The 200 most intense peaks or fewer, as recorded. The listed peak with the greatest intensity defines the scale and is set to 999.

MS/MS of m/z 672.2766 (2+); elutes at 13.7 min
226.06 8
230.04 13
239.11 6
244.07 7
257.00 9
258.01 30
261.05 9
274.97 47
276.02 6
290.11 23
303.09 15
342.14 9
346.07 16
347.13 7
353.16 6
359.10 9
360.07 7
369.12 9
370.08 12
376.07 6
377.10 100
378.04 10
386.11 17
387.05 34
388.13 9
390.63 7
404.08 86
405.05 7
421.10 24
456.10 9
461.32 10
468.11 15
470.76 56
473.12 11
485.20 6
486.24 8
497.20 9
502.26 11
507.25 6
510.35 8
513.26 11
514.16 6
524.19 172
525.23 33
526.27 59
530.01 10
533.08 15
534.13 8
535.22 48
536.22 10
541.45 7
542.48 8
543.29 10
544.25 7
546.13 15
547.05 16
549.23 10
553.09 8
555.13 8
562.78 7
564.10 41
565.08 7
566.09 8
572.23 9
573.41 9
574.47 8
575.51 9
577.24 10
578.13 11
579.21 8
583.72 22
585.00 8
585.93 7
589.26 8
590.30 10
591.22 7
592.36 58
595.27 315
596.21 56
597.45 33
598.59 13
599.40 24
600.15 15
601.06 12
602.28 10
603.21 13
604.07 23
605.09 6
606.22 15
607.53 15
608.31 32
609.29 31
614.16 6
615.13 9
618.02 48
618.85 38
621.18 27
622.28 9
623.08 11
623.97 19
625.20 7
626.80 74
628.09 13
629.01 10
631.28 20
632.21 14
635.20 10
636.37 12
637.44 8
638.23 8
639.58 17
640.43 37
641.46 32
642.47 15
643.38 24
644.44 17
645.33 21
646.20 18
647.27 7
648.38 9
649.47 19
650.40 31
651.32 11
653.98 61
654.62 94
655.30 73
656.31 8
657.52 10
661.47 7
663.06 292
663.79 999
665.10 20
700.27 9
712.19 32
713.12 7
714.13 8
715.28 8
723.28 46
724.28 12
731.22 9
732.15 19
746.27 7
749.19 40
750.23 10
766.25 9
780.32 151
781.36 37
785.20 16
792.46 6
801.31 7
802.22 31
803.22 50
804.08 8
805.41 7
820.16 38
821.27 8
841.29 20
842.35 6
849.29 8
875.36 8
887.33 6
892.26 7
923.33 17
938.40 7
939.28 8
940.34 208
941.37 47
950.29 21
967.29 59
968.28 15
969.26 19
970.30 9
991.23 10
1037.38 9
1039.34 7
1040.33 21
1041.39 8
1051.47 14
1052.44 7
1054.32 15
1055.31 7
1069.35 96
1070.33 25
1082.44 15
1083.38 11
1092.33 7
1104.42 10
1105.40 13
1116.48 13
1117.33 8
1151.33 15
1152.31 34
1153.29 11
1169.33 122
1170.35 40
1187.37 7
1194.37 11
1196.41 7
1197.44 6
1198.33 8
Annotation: y2 = 290.11, y3 = 377.10, y4 = 524.19, y5 = 595.27, y6 = 723.28, y7 = 780.32, y8 = 940.34, y8++ = 470.76, y9 = 1069.35, y9++ = 535.22, y10++ = 592.36, b2 = 274.97, b3 = 404.08, b4 = 564.10, b5 = 621.18, b6 = 749.19, b7 = 820.16, b8 = 967.29, b10 = 1169.33, b2-NH3 = 258.01, b3-NH3 = 387.05, b5-NH3 = 604.07, b7-H2O = 802.22, b7-NH3 = 803.22, b8-NH3 = 950.29, b10-NH3 = 1152.31, prec-H2O++ = 663.06, y3 isotope = 378.04, b3-NH3 isotope = 388.13, b3 isotope = 405.05, y4 isotope = 525.23, b4 isotope = 565.08, y5 isotope = 596.21, b5-NH3 isotope = 605.09, b5 isotope = 622.28, y6 isotope = 724.28, b6 isotope = 750.23, y7 isotope = 781.36, b7-NH3 isotope = 804.08, b7 isotope = 821.27, y8 isotope = 941.37, b8 isotope = 968.28, y9 isotope = 1070.33, b10-NH3 isotope = 1153.29, b10 isotope = 1170.35
Shortlist:
#1 C(+57.02)NEC(+57.02)GKAFSDR (prob. 0.99)
Mods: carbamidomethylation on C1 and carbamidomethylation on C4 | Precursor mass error: -0.6 ppm | Backbone bonds with an ion: 10 of 10 | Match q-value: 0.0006

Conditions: Sample conditions: run type: standard; material: synthetic tryptic peptide pool. Fragment spectra were generated by CID and measured on Orbitrap Fusion ETD. The fragment scans are low resolution (about ±0.5 m/z). Source: synthetic peptides.